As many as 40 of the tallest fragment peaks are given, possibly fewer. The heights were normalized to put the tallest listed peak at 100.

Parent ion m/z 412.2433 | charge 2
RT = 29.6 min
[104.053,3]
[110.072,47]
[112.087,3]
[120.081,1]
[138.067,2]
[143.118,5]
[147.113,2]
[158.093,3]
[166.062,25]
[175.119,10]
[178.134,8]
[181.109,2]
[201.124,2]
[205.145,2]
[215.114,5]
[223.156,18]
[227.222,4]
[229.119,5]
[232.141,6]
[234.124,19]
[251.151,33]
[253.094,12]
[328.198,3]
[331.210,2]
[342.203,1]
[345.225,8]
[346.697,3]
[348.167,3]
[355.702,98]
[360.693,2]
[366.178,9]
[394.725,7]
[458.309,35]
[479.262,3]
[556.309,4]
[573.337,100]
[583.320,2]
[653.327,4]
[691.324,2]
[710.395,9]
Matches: {"LHDLIGR": "99%"}
Formula: C36H62N12O10; Calculated mass: 822.4712 Da; Mass error: +1.0 ppm; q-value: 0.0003; Observed mass: 822.472 Da; Residues whose order the peaks leave open: none
Marked peaks: 175.119: y1, 232.141: y2, 345.225: y3, 458.309: y4, 573.337: y5, 710.395: y6, 355.702: y6^2, 251.151: b2, 366.178: b3, 479.262: b4, 158.093: y1-NH3, 215.114: y2-NH3, 328.198: y3-NH3, 556.309: y5-NH3, 346.697: y6-H2O^2, 348.167: b3-H2O, 223.156: a2, 201.124: int DL-CO, 229.119: int DL, 253.094: int HD, 342.203: int DLI, 110.072: immonium H, 112.087: immonium R-NH3

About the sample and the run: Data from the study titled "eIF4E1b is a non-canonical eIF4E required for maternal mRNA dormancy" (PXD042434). Sample from Danio rerio. The study asks how the germline-specific cap-binding protein eIF4E1b stores and represses maternal mRNAs in zebrafish. Interaction partners were identified by anti-GFP immunoprecipitation with mass spectrometry from oocytes and embryos expressing GFP-tagged eIF4E1b or eIF4E1c, with wild-type lysates as bead controls. TMT proteomics of embryo stages and proteomics of mutant gonads were also performed. The sample was digested using trypsin. Fragmentation used: HCD.